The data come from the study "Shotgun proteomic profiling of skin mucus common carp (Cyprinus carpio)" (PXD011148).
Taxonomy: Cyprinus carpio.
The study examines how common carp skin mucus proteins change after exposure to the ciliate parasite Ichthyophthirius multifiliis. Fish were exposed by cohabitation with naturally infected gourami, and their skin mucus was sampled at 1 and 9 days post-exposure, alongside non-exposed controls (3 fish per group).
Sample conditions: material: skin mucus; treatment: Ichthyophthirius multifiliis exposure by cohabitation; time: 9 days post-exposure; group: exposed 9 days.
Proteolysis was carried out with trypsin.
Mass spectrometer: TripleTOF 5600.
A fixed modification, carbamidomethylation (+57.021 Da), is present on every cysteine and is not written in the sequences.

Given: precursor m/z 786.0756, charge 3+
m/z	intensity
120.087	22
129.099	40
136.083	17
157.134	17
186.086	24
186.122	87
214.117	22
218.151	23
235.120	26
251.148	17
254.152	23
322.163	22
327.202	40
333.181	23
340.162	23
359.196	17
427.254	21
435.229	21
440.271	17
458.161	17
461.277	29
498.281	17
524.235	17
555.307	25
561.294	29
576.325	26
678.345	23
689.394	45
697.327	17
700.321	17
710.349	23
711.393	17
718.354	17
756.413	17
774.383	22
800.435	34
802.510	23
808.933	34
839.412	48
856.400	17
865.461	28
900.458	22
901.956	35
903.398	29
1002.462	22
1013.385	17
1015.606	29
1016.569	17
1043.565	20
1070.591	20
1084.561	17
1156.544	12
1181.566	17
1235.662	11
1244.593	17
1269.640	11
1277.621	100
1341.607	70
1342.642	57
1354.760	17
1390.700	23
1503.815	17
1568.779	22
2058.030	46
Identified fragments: 498.281 y4, 903.398 y7 +EM(ox)E, 1002.462 y8 +V, 1244.593 y12, 1341.607 y13 +P, 214.117 b2 +NV, 327.202 b3 +L, 555.307 b5 +LD, 1015.606 b9, 1354.760 b14, 865.461 b17++ +VEM(ox), 1277.621 y13-CH4SO, 1390.700 y14-CH4SO, 576.325 b11-H2O++, 186.122 a2, 186.086 int(GGA), 340.162 int(PGGGA)
Peptide candidates: {"NVLLDPHLLPGGGAVEM(ox)EVSHR": "90%"}
Modified residues: oxidation on M17 | Formula: C102H166N30O32S | Intensity explained: 35% | Measured neutral mass: 2355.205 Da | Order not fixed by the main ion series: N1-V2, L4-D5, P6-L9, G11-A14, E16-M17, V19-R22